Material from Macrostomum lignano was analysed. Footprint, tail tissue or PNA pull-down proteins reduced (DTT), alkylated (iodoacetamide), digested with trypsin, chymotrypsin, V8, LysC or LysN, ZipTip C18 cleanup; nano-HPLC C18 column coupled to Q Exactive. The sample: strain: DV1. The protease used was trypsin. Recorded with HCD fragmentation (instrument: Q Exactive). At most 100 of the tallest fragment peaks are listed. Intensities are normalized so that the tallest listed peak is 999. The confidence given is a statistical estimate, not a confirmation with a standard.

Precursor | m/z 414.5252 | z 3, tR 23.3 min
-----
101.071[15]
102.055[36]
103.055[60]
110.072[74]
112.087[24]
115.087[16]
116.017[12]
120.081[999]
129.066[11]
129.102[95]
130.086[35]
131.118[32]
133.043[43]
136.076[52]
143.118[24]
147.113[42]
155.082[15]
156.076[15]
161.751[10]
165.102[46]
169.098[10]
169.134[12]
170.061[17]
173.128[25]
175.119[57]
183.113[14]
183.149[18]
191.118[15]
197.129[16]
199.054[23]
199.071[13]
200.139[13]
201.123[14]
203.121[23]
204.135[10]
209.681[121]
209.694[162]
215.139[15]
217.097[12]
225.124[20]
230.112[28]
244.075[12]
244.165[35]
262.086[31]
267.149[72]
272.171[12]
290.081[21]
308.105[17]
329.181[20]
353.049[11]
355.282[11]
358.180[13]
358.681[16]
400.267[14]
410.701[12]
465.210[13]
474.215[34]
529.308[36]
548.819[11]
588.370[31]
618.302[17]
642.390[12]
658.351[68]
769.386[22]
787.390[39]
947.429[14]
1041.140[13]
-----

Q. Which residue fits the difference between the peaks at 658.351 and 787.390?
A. Measured gap 129.039 versus residue mass 129.043: a match to glutamate (E).

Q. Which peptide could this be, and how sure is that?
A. FFC[+57.0215]EEERPK [confident, 99%]

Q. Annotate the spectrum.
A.
- 102.055: imm(E)
- 112.087: imm(R-NH3)
- 120.081: imm(F)
- 129.102: y1-H2O
- 130.086: y1-NH3
- 133.043: imm(C(cam))
- 147.113: y1
- 244.165: y2
- 262.086: internal-C[+57.0215]E-CO
- 267.149: a2
- 290.081: internal-C[+57.0215]E
- 308.105: internal-FC[+57.0215]
- 400.267: y3
- 465.210: y7-H2O++
- 474.215: y7++
- 529.308: y4
- 658.351: y5
- 769.386: y6-H2O
- 787.390: y6
- 947.429: y7

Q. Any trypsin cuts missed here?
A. The peptide contains none.

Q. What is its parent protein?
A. G_PROTEIN_RECEP_F3_4 domain-containing protein (A0A1I8IAE5), residues 989 to 997 (shared; other genes: 4).

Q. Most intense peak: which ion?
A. The signal at m/z 120.081 is annotated imm(F): the immonium ion of phenylalanine.